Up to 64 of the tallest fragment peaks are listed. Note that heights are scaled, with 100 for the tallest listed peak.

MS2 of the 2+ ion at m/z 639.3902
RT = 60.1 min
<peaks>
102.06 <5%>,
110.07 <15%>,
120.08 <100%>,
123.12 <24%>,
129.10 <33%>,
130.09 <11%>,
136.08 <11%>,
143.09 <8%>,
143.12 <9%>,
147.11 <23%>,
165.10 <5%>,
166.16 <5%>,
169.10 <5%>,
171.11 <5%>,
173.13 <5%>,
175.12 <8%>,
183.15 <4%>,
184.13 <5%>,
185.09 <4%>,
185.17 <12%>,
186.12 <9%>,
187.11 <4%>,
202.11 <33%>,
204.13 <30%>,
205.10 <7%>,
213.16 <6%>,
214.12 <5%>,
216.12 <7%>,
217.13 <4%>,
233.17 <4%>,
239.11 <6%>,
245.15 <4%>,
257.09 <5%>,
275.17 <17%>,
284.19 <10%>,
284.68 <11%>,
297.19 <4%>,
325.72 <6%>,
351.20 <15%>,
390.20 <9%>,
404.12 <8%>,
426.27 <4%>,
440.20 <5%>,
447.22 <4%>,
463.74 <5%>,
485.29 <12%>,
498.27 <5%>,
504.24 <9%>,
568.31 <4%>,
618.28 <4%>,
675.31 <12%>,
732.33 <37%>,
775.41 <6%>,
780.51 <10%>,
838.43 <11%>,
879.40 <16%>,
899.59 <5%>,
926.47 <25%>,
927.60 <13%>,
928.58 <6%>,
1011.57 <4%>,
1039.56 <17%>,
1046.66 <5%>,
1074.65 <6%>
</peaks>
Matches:
1. IVIRNALFFGK (99%)
PTMs: none
Elemental formula: C62H100N16O13
Calculated monoisotopic mass: 1276.7656 Da
Backbone bonds with an ion: 5 of 10
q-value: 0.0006
Measured neutral mass: 1276.766 Da
Residues whose order the peaks leave open: I1-V2, I3-L7
Assigned peaks:
120.08	immonium F
129.10	y1-H2O
130.09	y1-NH3
147.11	y1
185.17	a2
186.12	y2-H2O
187.11	y2-NH3
204.13	y2
213.16	b2
351.20	y3
498.27	y4
780.51	b7
1046.66	a9
1074.65	b9

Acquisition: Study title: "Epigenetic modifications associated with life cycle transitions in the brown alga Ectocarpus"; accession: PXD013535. Organism of origin: Ectocarpus siliculosus. The protease used was trypsin. Setup: Q Exactive HF-X, HCD.